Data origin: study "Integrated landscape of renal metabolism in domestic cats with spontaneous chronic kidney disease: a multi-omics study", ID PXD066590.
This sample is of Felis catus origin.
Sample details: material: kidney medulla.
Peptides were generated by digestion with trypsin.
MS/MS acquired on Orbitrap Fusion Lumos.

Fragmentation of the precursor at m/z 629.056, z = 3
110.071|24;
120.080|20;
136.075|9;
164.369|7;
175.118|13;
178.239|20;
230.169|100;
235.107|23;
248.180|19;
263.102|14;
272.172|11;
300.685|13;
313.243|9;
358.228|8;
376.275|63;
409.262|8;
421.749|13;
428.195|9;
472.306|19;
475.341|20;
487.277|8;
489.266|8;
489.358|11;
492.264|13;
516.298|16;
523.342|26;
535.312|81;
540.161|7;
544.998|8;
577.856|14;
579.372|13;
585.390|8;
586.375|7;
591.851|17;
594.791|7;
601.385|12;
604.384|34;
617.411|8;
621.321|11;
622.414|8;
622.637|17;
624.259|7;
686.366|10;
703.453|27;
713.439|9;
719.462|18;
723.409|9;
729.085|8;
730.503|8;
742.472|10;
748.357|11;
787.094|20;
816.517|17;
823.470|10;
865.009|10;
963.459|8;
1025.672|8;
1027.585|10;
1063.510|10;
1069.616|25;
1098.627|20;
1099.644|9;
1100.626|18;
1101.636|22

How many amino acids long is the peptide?
It contains 12 residues.

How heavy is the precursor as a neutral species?
From (m/z − 1.00728) × 3 we get 1884.146 Da.

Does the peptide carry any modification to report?
Yes, it is modified: a TMT 6/10/11-plex tag on the N-terminus and a TMT 6/10/11-plex tag on K12.

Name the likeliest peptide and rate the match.
[TMT6plex]-RVDLELNIVEVK[TMT6plex] (prob. 99%)

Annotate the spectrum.
230.169  tag ion
535.312  b_7 2+
376.275  y_1
604.384  y_3
703.453  y_4
1069.616  b_7
475.341  y_2
591.851  b_8 2+
577.856  y_8-H2O 2+
300.685  b_3 2+
421.749  b_5 2+
586.375  y_3-H2O

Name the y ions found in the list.
y1, y2, y3 and y4.